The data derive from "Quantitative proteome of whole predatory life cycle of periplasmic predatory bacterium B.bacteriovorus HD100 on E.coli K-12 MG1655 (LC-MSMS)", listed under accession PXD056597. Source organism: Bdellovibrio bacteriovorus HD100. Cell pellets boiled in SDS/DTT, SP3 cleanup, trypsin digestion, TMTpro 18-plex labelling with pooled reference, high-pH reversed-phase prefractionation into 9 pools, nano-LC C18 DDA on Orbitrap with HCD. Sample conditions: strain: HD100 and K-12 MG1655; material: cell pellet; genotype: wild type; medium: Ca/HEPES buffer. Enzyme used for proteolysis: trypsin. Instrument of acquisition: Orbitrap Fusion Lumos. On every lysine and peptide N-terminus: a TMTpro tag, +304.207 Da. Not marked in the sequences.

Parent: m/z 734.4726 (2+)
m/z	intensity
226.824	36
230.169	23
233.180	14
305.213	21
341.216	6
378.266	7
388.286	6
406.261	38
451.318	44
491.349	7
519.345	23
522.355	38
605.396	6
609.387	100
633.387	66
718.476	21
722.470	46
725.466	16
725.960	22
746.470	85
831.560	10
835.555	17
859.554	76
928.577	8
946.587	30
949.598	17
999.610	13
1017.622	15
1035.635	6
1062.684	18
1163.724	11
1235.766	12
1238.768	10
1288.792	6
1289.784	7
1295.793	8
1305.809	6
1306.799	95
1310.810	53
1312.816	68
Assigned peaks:
y1: 451.318
y2: 522.355
y3: 609.387
y4: 722.470
y5: 835.555
y6: 949.598
y7: 1062.684
b1: 406.261
b2: 519.345
b3: 633.387
b4: 746.470
b5: 859.554
b6: 946.587
b7: 1017.622
b6-18: 928.577
b7-18: 999.610
a1: 378.266
a2: 491.349
a3: 605.396
a4: 718.476
a5: 831.560
parent-18^2: 725.466
parent-17^2: 725.960
LNL internal: 341.216
intact tag: 305.213
Peptide call: TLNLISAK
Confidence in the match: confident
Next best: nothing close
Theoretical neutral mass: 1466.9318 Da
Matched intensity: 67%
Backbone bonds with an ion: 7 of 7
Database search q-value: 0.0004
Neutral mass: 1466.931 Da
Residues whose order the peaks leave open: none